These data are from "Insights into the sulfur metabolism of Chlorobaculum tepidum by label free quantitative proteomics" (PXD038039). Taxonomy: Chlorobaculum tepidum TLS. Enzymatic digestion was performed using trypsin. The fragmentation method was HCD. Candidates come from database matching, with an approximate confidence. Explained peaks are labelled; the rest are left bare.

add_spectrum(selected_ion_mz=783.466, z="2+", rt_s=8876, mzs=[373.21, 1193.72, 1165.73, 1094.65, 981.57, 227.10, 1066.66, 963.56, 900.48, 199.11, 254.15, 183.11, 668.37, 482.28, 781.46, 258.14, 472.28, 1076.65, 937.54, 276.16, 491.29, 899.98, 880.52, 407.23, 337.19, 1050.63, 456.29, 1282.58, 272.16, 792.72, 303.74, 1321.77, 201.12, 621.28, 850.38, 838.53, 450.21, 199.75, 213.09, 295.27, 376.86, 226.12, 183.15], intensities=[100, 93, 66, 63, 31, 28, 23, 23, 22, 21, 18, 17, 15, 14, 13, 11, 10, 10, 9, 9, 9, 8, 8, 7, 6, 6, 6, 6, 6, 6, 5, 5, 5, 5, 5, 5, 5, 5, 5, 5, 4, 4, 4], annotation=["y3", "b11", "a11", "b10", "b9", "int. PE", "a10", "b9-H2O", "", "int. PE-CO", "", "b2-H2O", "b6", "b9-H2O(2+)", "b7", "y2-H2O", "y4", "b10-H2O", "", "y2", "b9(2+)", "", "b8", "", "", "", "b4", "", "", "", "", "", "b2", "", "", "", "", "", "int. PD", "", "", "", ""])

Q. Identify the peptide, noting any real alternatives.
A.
1) LSVRPDLVTLVPEK [0.99]